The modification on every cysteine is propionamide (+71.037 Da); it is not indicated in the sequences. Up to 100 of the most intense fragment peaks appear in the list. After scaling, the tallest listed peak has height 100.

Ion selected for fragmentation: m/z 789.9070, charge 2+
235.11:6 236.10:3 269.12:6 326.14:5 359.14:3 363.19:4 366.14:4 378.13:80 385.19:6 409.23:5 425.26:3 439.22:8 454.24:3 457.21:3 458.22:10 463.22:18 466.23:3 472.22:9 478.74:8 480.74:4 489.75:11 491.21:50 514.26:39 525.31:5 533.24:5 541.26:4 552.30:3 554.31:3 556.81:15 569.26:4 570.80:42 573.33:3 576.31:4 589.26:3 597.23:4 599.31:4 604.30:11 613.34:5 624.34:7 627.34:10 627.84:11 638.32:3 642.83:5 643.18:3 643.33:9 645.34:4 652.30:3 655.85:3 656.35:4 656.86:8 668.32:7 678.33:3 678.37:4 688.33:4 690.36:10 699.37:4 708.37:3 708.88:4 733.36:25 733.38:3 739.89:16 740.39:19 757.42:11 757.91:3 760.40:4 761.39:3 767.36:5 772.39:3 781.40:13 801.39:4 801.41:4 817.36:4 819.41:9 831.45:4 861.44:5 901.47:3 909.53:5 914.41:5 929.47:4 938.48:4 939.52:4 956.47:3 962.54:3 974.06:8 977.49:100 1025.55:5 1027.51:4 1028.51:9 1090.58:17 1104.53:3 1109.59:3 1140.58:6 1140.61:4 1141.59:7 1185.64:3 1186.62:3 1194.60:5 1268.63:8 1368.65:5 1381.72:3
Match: LPCSFVTHALLGSY (confidence 99%)
Modified residues: only the fixed ones
Chemical formula: C73H111N17O20S
Monoisotopic mass: 1577.7912 Da
Error: +5.2 ppm
Share of listed intensity explained: 29%
Backbone bonds with an ion: 12 of 13
Measured neutral mass: 1577.799 Da
Peptide ends: one end was not made by the enzyme
Marked peaks:
570.80,b10++
514.26,b9++
733.36,y13++
781.40,parent-NH3++
627.84,b11++ 13C
627.34,b11++
690.36,b13-H2O++
472.22,b4
819.41,b7
439.22,y4
478.74,b8++
1141.59,b10 13C
1140.58,b10
385.19,b3
269.12,y2
861.44,y8
1194.60,y11
326.14,y3
1368.65,y12
699.37,b13++
656.35,b12++ 13C
1027.51,b9
801.39,b7-H2O
760.40,y7
552.30,y5
956.47,b8
655.85,b12++

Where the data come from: organism=Homo sapiens. Conditions of this sample: material: cerebral cortex; clinical group: chronic traumatic encephalopathy; extract: sarkosyl-insoluble fraction. Enzyme used for proteolysis: trypsin. Recorded on timsTOF Pro.